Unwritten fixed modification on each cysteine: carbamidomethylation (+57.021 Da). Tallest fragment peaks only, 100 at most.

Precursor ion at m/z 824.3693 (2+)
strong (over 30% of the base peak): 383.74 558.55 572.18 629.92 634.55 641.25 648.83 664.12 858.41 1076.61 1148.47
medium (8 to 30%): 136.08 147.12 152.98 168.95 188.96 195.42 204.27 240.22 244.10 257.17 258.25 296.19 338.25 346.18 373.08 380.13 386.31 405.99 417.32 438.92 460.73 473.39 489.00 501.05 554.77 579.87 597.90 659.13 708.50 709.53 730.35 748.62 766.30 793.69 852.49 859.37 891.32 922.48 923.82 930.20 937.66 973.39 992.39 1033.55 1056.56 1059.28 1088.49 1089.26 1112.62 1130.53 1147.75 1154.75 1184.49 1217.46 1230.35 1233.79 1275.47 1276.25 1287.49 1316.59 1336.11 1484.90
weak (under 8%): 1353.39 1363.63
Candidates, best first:
- [Acetyl]-NTDQASMPENTAAQK (0.90)
Modified residues: acetylation on the N-terminus | Monoisotopic mass: 1646.7206 Da | Error: +2.1 ppm | Matched intensity: 30% | Bonds covered: 8 of 14 | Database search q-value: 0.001 | From protein: Myosin-10 isoform X1 (myh10, A0A8M3BA62) | Residues: 385-399 | Taxon: Danio rerio | Precursor neutral mass: 1646.724 Da
Fragment ions: 147.12: y1 +K | 346.18: y3 +AQ | 417.32: y4 +A | 858.41: y8 | 1076.61: y10 +SM | 1147.75: y11 +A | 1275.47: y12 +Q | 373.08: b3 +[Acetyl]-NTD | 501.05: b4 +Q | 572.18: b5 +A | 659.13: b6 +S | 257.17: y2-H2O | 240.22: b2-H2O | 641.25: b6-H2O | 258.25: b2 or y2-NH3 | 1130.53: b10 or y11-NH3 | 859.37: y8 13C

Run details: Source organism: Danio rerio. Recorded for this sample: material: extracellular vesicles. Protein cleavage by trypsin. Instrument = LTQ Orbitrap; fragmentation = HCD. Low-resolution MS/MS; allow 0.5 m/z on fragment masses.